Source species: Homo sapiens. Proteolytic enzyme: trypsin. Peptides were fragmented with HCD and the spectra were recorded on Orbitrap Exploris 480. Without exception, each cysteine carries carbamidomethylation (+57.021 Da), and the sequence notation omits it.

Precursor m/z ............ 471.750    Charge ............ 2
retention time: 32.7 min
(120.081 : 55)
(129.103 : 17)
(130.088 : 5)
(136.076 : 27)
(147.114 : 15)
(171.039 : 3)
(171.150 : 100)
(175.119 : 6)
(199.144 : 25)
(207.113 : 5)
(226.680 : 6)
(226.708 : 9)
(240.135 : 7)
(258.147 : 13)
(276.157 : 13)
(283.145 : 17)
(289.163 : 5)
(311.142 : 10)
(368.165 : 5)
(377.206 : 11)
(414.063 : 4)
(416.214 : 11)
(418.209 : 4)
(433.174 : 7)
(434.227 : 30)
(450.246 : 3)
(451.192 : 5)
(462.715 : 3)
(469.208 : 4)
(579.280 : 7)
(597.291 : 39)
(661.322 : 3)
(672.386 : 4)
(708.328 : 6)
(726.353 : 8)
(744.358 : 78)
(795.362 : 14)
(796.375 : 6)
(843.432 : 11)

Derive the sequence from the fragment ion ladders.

The precursor at m/z 471.750 with charge 2+ has a neutral mass of 941.485 Da.

y-ion series, C-terminus onward, starting at 19.018 (water plus a proton):
y1 147.114: +128.096 = K
y2 276.157: +129.043 = E
y3 377.206: +101.049 = T
y4 434.227: +57.021 = G
y5 597.291: +163.064 = Y
y6 744.358: +147.067 = F
y7 843.432: +99.074 = V
Delta mass, final y ion to intact peptide (MH+): 99.06 = V

Peptide: VVFYGTEK | calculated mass: 941.486 Da.

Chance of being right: 99%
Ions assigned:
ion	m/z
a2	171.150
y6	744.358
imm(F)	120.081
y5	597.291
y4	434.227
imm(Y)	136.076
b2	199.144
int. FY-CO	283.145
y1-H2O	129.103
y1	147.114
y2-H2O	258.147
y2	276.157
y4-H2O	416.214
y7	843.432
y3	377.206
int. FY	311.142
y6-H2O	726.353
y5-H2O	579.280
y1-NH3	130.088
int. FYG	368.165
int. FYGT	469.208